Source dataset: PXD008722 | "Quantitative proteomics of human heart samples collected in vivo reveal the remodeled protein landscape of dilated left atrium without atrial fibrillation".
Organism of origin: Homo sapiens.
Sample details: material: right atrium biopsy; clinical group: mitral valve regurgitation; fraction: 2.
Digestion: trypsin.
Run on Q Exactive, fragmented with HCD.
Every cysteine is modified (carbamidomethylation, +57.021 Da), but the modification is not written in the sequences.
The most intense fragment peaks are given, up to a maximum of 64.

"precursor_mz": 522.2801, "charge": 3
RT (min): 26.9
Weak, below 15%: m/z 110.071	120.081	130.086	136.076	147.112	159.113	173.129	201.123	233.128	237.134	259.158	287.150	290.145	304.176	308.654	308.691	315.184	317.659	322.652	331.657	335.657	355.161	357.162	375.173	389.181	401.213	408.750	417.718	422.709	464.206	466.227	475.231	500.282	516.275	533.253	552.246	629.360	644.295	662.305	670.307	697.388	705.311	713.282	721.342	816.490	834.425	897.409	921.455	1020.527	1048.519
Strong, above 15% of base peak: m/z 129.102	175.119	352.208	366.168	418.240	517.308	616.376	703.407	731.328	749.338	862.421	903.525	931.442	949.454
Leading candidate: FRCPTSLSVVKDR
Estimated confidence: confident
Runners-up: nothing close
Modifications: only the fixed ones
Elemental formula: C67H113N21O20S
Calculated monoisotopic mass: 1563.8191 Da
Backbone bonds with an ion: 10 of 12
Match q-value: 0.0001
Source protein: Caveolae-associated protein 4 (CAVIN4, Q5BKX8)
Protein positions: 139-151
Taxon: Homo sapiens
Precursor neutral mass: 1563.818 Da
Stretches of unproven order: F1-R2, P4-T5
Fragment matches:
  120.081 immonium F
  173.129 internal SL-CO
  175.119 y(1)
  201.123 internal SL
  259.158 y(4)²⁺
  287.150 b(2)-NH3
  290.145 y(2)
  304.176 b(2)
  308.691 y(5)²⁺
  322.652 b(5)-H2O²⁺
  331.657 b(5)²⁺
  352.208 y(6)²⁺
  366.168 b(6)-H2O²⁺
  375.173 b(6)²⁺
  401.213 y(3)-NH3
  408.750 y(7)²⁺
  418.240 y(3)
  422.709 b(7)-H2O²⁺
  464.206 b(3)
  466.227 b(8)-H2O²⁺
  475.231 b(8)²⁺
  500.282 y(4)-NH3
  516.275 p-H2O³⁺
  517.308 y(4)
  616.376 y(5)
  644.295 b(5)-H2O
  662.305 b(5)
  703.407 y(6)
  721.342 a(6)
  731.328 b(6)-H2O
  749.338 b(6)
  816.490 y(7)
  834.425 a(7)
  862.421 b(7)
  903.525 y(8)
  921.455 a(8)
  931.442 b(8)-H2O
  949.454 b(8)
  1020.527 a(9)
  1048.519 b(9)